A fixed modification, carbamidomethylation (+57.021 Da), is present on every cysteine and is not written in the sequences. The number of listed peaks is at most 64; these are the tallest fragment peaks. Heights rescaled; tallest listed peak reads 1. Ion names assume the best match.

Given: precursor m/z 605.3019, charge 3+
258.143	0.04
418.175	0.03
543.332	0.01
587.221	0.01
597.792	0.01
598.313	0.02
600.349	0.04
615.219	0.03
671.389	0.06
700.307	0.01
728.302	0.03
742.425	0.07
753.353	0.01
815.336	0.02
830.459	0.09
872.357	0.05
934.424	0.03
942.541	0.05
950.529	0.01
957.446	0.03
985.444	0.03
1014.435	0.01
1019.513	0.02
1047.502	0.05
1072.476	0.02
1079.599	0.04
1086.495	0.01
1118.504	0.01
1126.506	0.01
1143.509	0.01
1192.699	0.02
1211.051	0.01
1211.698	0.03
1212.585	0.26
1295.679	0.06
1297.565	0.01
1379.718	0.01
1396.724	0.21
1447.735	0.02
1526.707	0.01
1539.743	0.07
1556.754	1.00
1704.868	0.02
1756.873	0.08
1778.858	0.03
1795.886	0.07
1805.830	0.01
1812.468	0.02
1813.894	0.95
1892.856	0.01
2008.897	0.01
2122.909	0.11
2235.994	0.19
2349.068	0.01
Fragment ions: 543.33 is y4; 600.35 is y5 +G; 671.39 is y6 +A; 742.43 is y7 +A; 942.54 is y9 +IS; 1079.60 is y10 +H; 1295.68 is y12 +TD; 1396.72 is y13 +T; 1556.75 is y14 +C; 1756.87 is y15 +K(lac); 258.14 is b2 +GK(lac); 418.18 is b3 +C; 872.36 is b7; 985.44 is b8 +I; 1072.48 is b9 +S; 1143.51 is b10 +A; 957.45 is a8; 1813.89 is p
Match: GK(lac)CTTDHISAAGPWLK, probability 0.90
Molecular formula: C79H124N22O25S | Cleavages seen: 11 of 15 | Source protein: Aconitate hydratase, mitochondrial (Aco2, Q99KI0) | Protein's organism: Mus musculus | Neutral mass: 1812.884 Da

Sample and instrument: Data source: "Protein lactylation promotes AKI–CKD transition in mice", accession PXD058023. Sample from Mus musculus. Experimental condition: material: kidney. Protease used: trypsin. Spectrometer: timsTOF Pro. The peak lists were processed by MaxQuant, which moves fragments of known charge to their 1+ m/z.